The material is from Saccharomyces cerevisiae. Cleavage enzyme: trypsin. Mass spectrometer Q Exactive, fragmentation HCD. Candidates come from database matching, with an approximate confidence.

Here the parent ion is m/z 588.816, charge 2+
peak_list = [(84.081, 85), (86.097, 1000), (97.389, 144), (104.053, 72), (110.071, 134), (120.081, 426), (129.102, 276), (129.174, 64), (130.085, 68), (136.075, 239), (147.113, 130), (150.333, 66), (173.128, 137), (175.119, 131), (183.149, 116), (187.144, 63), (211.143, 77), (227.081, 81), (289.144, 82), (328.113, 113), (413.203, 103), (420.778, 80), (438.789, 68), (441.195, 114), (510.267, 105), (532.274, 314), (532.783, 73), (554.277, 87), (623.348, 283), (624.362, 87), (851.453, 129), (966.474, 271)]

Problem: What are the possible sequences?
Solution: LPDDIIFTSR (firm)

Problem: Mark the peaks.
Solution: Imm-L/I (86.097) | Imm-F (120.081) | y1 (175.119) | a2 (183.149) | b2 (211.143) | int. PDD (328.113) | a4 (413.203) | b4 (441.195) | y4 (510.267) | y9 2+ (532.274) | b5 (554.277) | y5 (623.348) | y7 (851.453) | y8 (966.474)

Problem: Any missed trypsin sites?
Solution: No site was missed.

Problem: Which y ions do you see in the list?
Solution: y1, y4, y5, y7, y8 and y9.